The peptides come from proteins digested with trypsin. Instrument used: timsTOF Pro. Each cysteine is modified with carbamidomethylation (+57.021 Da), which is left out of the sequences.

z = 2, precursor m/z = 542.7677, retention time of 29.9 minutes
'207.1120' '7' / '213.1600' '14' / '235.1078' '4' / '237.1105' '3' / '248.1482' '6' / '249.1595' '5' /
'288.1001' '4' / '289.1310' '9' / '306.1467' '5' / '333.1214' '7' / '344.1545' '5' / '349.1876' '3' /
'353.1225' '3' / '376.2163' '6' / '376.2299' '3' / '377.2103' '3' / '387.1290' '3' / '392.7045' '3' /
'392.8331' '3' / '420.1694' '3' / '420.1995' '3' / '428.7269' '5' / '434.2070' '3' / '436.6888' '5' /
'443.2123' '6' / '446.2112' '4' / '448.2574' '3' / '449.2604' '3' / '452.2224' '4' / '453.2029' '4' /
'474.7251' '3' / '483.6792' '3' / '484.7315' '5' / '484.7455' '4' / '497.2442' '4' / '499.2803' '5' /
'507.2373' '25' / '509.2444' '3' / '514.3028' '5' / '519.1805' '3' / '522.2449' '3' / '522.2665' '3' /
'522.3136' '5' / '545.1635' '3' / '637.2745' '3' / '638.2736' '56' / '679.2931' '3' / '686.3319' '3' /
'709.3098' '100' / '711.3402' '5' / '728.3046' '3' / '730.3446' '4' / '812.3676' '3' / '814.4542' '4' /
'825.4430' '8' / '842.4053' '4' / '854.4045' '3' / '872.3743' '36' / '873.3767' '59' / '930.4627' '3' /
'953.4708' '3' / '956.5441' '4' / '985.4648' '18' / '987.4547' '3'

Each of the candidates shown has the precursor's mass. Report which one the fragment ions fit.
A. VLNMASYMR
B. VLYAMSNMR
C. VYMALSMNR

(B)
Ion types: b and y; matched: 4 for A, 9 for B and 3 for C.

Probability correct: 99%
Fragment matches:
207.1120: internal-YA-CO
213.1600: b2
235.1078: internal-YA
289.1310: y2-NH3
333.1214: internal-MSN
376.2163: b3
420.1995: y3
436.6888: y7²⁺
507.2373: y4
638.2736: y5
709.3098: y6
872.3743: y7
985.4648: y8